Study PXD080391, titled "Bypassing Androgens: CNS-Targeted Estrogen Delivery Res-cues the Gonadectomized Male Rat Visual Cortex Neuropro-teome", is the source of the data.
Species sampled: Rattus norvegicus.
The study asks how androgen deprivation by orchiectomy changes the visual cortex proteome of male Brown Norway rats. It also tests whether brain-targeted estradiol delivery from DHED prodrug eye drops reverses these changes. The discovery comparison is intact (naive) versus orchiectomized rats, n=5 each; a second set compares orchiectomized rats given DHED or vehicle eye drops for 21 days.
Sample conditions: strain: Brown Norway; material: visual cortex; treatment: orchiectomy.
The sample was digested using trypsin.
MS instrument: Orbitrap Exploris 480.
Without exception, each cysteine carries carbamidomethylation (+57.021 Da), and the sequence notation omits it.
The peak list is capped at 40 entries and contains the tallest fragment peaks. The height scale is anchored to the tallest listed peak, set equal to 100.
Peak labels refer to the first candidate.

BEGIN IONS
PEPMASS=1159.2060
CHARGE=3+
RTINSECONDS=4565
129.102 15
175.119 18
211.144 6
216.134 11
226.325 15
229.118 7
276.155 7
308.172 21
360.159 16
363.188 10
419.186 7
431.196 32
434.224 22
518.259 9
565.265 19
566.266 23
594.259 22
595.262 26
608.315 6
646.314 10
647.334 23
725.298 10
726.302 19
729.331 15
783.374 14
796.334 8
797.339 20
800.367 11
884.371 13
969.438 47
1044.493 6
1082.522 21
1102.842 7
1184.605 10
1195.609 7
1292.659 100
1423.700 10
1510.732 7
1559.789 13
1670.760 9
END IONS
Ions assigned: 175.119 is y(1)+; 211.144 is PL internal; 229.118 is EV internal; 308.172 is b(3)+; 360.159 is EVM internal; 419.186 is y(3)+; 518.259 is y(4)+; 608.315 is b(6)+; 646.314 is y(5)+; 783.374 is y(6)+; 969.438 is y(8)+; 1082.522 is y(9)+; 1184.605 is b(11)+; 1195.609 is y(10)+; 1292.659 is y(11)+; 1423.700 is y(12)+; 1510.732 is y(13)+; 1559.789 is b(14)+; 1670.760 is y(14)+
Suggested sequence: AVHGKDGKDYIFEVMDCSMPLIGEHQVEDR [99%]
Molecular formula: C149H231N41O49S3
Calculated monoisotopic mass: 3474.6006 Da
Precursor error: -1.3 ppm
Bonds covered: 16 of 29
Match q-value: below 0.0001
Protein match: Synapsin-2 (Syn2, Q63537)
Order taken from the database: A1-H3, G4-D6, G7-I11, F12-V14, M15-D16, G23-E24, E28-D29